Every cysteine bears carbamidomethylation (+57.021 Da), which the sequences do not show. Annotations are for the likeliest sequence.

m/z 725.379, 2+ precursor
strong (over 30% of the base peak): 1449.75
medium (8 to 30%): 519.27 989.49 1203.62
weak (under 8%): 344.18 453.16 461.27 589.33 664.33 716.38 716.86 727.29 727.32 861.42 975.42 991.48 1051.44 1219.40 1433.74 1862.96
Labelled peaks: y4 = 519.27 | y7 = 861.42 | y8 = 989.49 | y9 = 1203.62 | b4 = 589.33 | parent-H2O^2 = 716.38 | parent = 1449.75
Proposed sequence: FVK[hydroxyisobutyryl]QDQVCIAR
Chance of being right: 0.40
Close rivals: none of these 0.60
Precursor neutral mass: 1448.743 Da

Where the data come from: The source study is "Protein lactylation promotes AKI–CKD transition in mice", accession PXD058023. In terms of species, the sample is from Mus musculus. Experimental condition: material: kidney. Digested with trypsin. Acquisition instrument: timsTOF Pro. Fragment m/z values are singly charged equivalents where a charge could be assigned, and as recorded otherwise.